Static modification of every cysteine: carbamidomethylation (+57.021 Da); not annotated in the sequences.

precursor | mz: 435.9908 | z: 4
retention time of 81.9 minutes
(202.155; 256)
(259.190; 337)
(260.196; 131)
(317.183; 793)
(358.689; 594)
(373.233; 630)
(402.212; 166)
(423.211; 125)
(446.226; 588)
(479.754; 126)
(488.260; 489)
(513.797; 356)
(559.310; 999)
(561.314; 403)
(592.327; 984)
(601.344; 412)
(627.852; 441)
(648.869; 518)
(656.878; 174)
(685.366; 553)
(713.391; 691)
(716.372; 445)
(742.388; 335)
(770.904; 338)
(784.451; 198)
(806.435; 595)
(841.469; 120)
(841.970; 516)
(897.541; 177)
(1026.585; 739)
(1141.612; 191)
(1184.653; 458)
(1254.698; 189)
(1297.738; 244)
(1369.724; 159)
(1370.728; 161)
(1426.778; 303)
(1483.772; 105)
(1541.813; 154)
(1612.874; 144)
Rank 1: ALDEIKPLEDLDNKK 0.99
Modified residues: none | Molecular formula: C76H129N19O27 | Intensity explained: 90% | Bond coverage: 12 of 14 | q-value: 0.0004 | Source protein: Sodium channel protein (Scn2a, A0A0R5RP28) | Residues: 1036-1050 | Order not shown by the fragments: A1-L2, K6-P7
Peak annotations:
(202.155; 256) c(2)+
(259.190; 337) z(2)+
(260.196; 131) z(2)+H+
(317.183; 793) c(3)+
(358.689; 594) z(6)++
(373.233; 630) z(3)+
(402.212; 166) none
(423.211; 125) z(7)++
(446.226; 588) c(4)+
(479.754; 126) z(8)++
(488.260; 489) z(4)+
(513.797; 356) c(9)++
(559.310; 999) c(5)+
(561.314; 403) none
(592.327; 984) z(10)++
(601.344; 412) z(5)+
(627.852; 441) c(11)++
(648.869; 518) z(11)++
(656.878; 174) none
(685.366; 553) c(12)++
(713.391; 691) z(12)++
(716.372; 445) z(6)+
(742.388; 335) c(13)++
(770.904; 338) z(13)++
(784.451; 198) c(7)+
(806.435; 595) c(14)++
(841.469; 120) none
(841.970; 516) none
(897.541; 177) c(8)+
(1026.585; 739) c(9)+
(1141.612; 191) c(10)+
(1184.653; 458) z(10)+H+
(1254.698; 189) c(11)+
(1297.738; 244) z(11)+H+
(1369.724; 159) c(12)+
(1370.728; 161) c(12)+ M+1
(1426.778; 303) z(12)+H+
(1483.772; 105) c(13)+
(1541.813; 154) z(13)+H+
(1612.874; 144) none

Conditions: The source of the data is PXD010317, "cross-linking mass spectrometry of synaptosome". Organism: Mus musculus. Synaptosomes/microsomes isolated by sucrose-gradient centrifugation, cross-linked with 1 mM DSSO, reduced, alkylated, Lys-C/trypsin digested, SCX fractionated; C18 reversed-phase LC on Orbitrap with CID-MS2-MS3-ETD-MS2 acquisition. Sample details: run type: fraction series; strain: C57BL/6; material: cerebellum; extract: synaptosome fraction; treatment: DSSO cross-linking; fraction: SCX fraction 17. The digest was prepared with trypsin. MS/MS on LTQ Orbitrap Elite, fragmentation by ETD.